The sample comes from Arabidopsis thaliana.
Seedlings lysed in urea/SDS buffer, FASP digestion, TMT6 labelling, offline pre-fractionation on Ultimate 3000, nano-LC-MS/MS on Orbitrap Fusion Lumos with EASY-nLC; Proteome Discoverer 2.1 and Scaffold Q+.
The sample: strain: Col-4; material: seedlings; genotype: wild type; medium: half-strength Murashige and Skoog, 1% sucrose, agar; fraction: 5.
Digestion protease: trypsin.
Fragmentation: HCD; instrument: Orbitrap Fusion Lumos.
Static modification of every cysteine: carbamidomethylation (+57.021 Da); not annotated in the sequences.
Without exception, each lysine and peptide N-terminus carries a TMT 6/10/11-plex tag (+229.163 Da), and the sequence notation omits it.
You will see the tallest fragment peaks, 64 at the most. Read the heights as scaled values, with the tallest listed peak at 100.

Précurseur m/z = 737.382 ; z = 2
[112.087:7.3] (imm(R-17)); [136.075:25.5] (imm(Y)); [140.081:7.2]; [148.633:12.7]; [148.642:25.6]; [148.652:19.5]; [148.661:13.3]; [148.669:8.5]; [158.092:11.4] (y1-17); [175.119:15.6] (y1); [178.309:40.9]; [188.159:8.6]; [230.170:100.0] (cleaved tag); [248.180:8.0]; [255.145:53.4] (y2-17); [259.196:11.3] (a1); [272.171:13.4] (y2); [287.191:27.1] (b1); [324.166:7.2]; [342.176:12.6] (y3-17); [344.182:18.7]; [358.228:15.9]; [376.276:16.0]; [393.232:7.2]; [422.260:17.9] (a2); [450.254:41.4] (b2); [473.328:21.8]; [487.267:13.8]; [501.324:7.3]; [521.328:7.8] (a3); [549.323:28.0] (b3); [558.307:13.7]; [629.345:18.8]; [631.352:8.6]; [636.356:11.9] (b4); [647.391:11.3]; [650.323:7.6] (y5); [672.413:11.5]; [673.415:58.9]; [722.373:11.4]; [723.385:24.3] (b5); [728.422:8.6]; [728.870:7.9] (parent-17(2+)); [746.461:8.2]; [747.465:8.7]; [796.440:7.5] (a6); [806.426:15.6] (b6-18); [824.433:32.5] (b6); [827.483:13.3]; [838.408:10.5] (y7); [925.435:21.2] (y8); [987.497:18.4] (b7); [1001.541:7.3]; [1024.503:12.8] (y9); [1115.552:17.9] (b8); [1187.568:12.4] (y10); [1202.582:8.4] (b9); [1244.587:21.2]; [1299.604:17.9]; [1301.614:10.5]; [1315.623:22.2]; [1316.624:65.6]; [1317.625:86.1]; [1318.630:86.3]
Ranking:
* GYVSSTYQSPR: almost certain
Modified residues: only the fixed ones
Chemical formula: C62[13C]4H101N16[15N]O21
Calculated monoisotopic mass: 1472.7462 Da
Share of listed intensity explained: 44%
Cleavages seen: 10 of 10
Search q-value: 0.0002
Neutral mass: 1472.749 Da